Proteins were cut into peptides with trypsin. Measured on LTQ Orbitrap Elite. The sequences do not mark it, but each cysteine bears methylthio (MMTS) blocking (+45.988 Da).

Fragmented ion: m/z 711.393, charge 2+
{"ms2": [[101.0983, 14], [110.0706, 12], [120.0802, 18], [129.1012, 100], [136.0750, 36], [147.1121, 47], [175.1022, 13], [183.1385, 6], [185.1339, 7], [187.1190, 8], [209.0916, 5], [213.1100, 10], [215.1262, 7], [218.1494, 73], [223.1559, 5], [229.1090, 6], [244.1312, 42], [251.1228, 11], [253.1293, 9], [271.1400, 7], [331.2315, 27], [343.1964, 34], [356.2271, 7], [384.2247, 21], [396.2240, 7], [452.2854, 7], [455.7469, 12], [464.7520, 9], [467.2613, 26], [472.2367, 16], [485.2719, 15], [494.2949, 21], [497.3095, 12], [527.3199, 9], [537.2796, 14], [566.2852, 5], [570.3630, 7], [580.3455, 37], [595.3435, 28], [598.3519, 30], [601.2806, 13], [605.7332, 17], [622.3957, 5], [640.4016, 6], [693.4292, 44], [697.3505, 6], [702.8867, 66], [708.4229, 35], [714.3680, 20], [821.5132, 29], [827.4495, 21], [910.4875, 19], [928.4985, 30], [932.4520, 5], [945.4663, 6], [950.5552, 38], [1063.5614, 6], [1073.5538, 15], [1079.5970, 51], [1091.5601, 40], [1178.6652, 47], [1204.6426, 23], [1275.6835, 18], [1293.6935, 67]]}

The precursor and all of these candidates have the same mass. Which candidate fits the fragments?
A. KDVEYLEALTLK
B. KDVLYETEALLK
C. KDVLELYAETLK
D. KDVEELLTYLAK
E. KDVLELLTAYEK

Select D (KDVEELLTYLAK).

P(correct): 90%
Assigned peaks: 129.1012 y1-18, 136.0750 imm(Y), 147.1121 y1, 218.1494 y2, 244.1312 b2, 331.2315 y3, 343.1964 b3, 455.7469 b8-18(2+), 464.7520 b8(2+), 467.2613 y8-17(2+), 472.2367 b4, 494.2949 y4, 537.2796 b9-18(2+), 595.3435 y5, 601.2806 b5, 702.8867 precursor-17(2+), 708.4229 y6, 714.3680 b6, 821.5132 y7, 827.4495 b7, 910.4875 b8-18, 928.4985 b8, 950.5552 y8, 1063.5614 a9, 1073.5538 b9-18, 1079.5970 y9, 1091.5601 b9, 1178.6652 y10, 1204.6426 b10, 1275.6835 b11, 1293.6935 y11